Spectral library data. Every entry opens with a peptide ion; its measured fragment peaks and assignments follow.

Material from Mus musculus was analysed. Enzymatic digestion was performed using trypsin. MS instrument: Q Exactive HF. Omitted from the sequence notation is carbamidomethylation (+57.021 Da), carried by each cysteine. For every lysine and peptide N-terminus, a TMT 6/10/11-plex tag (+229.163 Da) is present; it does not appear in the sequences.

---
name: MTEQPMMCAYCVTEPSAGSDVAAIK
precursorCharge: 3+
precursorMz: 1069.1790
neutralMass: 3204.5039
mz_array: [104.053, 133.043, 136.076, 167.082, 175.119, 181.097, 185.092, 230.170, 232.075, 232.112, 238.119, 324.101, 329.239, 343.143, 360.183, 361.211, 376.276, 395.138, 408.710, 429.163, 462.260, 464.816, 474.230, 489.360, 505.319, 514.848, 515.210, 528.845, 537.359, 560.398, 578.877, 591.302, 592.875, 608.329, 616.352, 631.435, 633.378, 642.408, 691.362, 699.923, 719.361, 730.503, 748.925, 756.936, 757.436, 762.421, 813.978, 816.414, 845.532, 875.505, 878.500, 919.453, 928.625, 947.454, 962.536, 989.585, 1019.559, 1056.684, 1078.495, 1148.608, 1238.527, 1244.707, 1261.686, 1309.562]
intensity_array: [8, 18, 21, 7, 6, 7, 7, 55, 9, 11, 7, 7, 6, 15, 8, 8, 73, 7, 34, 10, 7, 16, 15, 28, 16, 6, 13, 16, 8, 31, 16, 27, 38, 7, 6, 32, 20, 12, 12, 25, 100, 17, 9, 7, 70, 17, 10, 6, 6, 9, 9, 6, 7, 41, 5, 13, 21, 6, 20, 8, 11, 31, 5, 11]
label: ["imm. M", "imm. C(cam)", "imm. Y", "int(PS-H2O)", null, null, "int(PS)", "intact tag", "int(CA)", null, null, "int(YC)", null, null, null, "b1", "y1", "int(CAY)", null, null, "b2", null, null, "y2", null, null, "int(PSAGSD)", null, null, "y3", null, "b3", null, null, null, "y4", null, null, "a4", null, "b4", "y5", null, null, null, null, null, "b5", "y6", null, null, "a6", null, "b6", null, "y8", null, null, "b7", null, "b8", "y11", null, "b9"]
Match probability: 0.99

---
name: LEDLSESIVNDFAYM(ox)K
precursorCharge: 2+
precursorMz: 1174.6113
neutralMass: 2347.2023
mz_array: [101.072, 110.072, 120.081, 136.076, 138.055, 169.134, 173.150, 175.119, 176.160, 183.149, 186.153, 188.160, 201.123, 211.145, 227.103, 230.170, 273.212, 287.192, 301.244, 309.193, 315.259, 343.254, 352.198, 369.225, 372.281, 376.276, 400.276, 444.302, 459.313, 472.297, 473.332, 489.361, 513.361, 515.341, 587.324, 595.320, 622.377, 628.388, 685.411, 693.416, 700.408, 759.444, 765.425, 770.501, 787.440, 798.493, 840.482, 888.488, 898.474, 916.485, 966.502, 975.522, 985.503, 1003.515, 1012.587, 1069.546, 1092.587, 1098.590, 1116.599, 1168.616, 1215.665, 1337.694, 1444.734, 1721.895]
intensity_array: [3, 10, 9, 5, 6, 3, 4, 16, 5, 5, 4, 6, 3, 4, 5, 100, 8, 9, 7, 5, 11, 16, 12, 21, 9, 34, 13, 6, 17, 11, 5, 3, 5, 4, 52, 5, 15, 23, 8, 9, 12, 4, 4, 5, 11, 6, 12, 4, 3, 12, 3, 3, 9, 18, 9, 3, 4, 6, 8, 4, 4, 12, 7, 3]
label: [null, null, "imm. F", "imm. Y", null, null, null, null, null, null, null, null, null, null, null, "intact tag", null, null, null, null, "a1", "b1", null, null, null, "y1", null, "a2", "y2-CH4SO", "b2", null, null, null, null, "b3", null, "y3-CH4SO", null, null, "y4-CH4SO", "b4", "a5", null, null, "b5", null, "y5-CH4SO", "a6", "b6-H2O", "b6", null, "a7", "b7-H2O", "b7", null, "y7-CH4SO", null, "b8-H2O", "b8", "y8-CH4SO", "b9", null, "b11", null]
Match probability: 0.99

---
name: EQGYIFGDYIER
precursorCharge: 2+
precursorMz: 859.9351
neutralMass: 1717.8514
mz_array: [101.071, 102.056, 110.072, 112.087, 115.087, 116.071, 120.081, 133.043, 136.076, 154.061, 158.093, 159.092, 175.119, 176.160, 188.160, 226.119, 227.103, 230.170, 245.077, 249.160, 269.125, 273.213, 277.155, 287.135, 304.162, 320.124, 331.218, 336.118, 345.197, 349.151, 359.213, 376.276, 386.261, 417.215, 418.249, 455.192, 459.277, 473.329, 485.328, 487.272, 489.805, 531.335, 544.294, 547.346, 570.383, 571.337, 580.310, 602.374, 669.398, 679.362, 707.357, 717.399, 752.359, 792.445, 816.460, 820.441, 885.490, 899.427, 967.510, 976.496, 1139.559, 1233.601, 1561.734, 1562.737]
intensity_array: [6, 8, 31, 10, 6, 14, 51, 12, 62, 6, 14, 9, 81, 9, 14, 5, 6, 100, 5, 15, 14, 5, 6, 13, 12, 17, 30, 6, 11, 8, 34, 21, 5, 5, 5, 6, 8, 5, 7, 18, 11, 8, 28, 5, 6, 10, 65, 11, 6, 27, 43, 44, 5, 7, 10, 28, 12, 7, 6, 8, 23, 5, 11, 12]
label: ["imm. Q", "imm. E", null, "imm. R-NH3", null, null, "imm. F", null, "imm. Y", null, "y1-NH3", null, "y1", null, null, null, null, "intact tag", null, "int(YI-CO)", null, null, "int(YI)", "y2-NH3", "y2", "int(FGD)", "a1", "int(GDY)", null, "int(QGY)", "b1", null, null, null, null, null, "a2", null, null, "b2", null, null, "b3", null, null, null, "y4", null, null, "a4", "b4", null, "y6", "a5", null, "b5", null, "y7", "b6", null, "b8", null, null, null]
Match probability: 0.99